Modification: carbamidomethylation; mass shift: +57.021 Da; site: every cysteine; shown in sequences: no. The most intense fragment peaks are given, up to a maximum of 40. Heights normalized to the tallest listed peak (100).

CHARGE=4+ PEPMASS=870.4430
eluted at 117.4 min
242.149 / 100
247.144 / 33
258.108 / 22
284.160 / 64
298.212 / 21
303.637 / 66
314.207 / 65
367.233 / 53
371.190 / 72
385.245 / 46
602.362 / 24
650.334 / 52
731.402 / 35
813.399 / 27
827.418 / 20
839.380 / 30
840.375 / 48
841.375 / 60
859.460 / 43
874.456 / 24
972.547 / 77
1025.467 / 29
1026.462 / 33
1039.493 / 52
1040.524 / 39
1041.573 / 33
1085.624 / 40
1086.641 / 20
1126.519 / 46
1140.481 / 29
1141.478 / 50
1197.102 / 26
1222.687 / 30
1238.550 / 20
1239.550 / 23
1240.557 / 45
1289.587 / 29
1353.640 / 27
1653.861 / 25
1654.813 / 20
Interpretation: IQELTQMLQESHSSLVSTNEHLLQELSQVR with an M+1 precursor
Confidence: 0.70
Also possible: IQELTQ[+0.9840]MLQESHSSLVSTNEHLLQELSQVR 0.10; IQELTQMLQ[+0.9840]ESHSSLVSTNEHLLQELSQVR 0.10
Protein: Centrosomal protein of 72 kDa (CEP72, Q9P209)
Position in protein: 581-610
Species: Homo sapiens
Peak assignments (top candidate):
242.149 / 100 (b2)
247.144 / 33 (?)
258.108 / 22 (?)
284.160 / 64 (?)
298.212 / 21 (?)
303.637 / 66 (?)
314.207 / 65 (?)
367.233 / 53 (?)
371.190 / 72 (b3)
385.245 / 46 (?)
602.362 / 24 (y5)
650.334 / 52 (?)
731.402 / 35 (y6)
813.399 / 27 (?)
827.418 / 20 (y14^2)
839.380 / 30 (?)
840.375 / 48 (?)
841.375 / 60 (?)
859.460 / 43 (y7)
874.456 / 24 (?)
972.547 / 77 (y8)
1025.467 / 29 (?)
1026.462 / 33 (?)
1039.493 / 52 (?)
1040.524 / 39 (?)
1041.573 / 33 (?)
1085.624 / 40 (y9)
1086.641 / 20 (?)
1126.519 / 46 (?)
1140.481 / 29 (?)
1141.478 / 50 (?)
1197.102 / 26 (y21^2)
1222.687 / 30 (y10)
1238.550 / 20 (?)
1239.550 / 23 (?)
1240.557 / 45 (?)
1289.587 / 29 (?)
1353.640 / 27 (?)
1653.861 / 25 (y14)
1654.813 / 20 (?)

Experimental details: Organisms in this study: Caenorhabditis elegans and Homo sapiens. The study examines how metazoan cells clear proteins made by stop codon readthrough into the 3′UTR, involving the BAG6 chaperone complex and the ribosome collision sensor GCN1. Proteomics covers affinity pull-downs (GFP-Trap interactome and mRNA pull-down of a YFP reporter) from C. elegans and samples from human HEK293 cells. Digest: trypsin. The peptide ions were fragmented by HCD; the mass spectrometer was Q Exactive HF.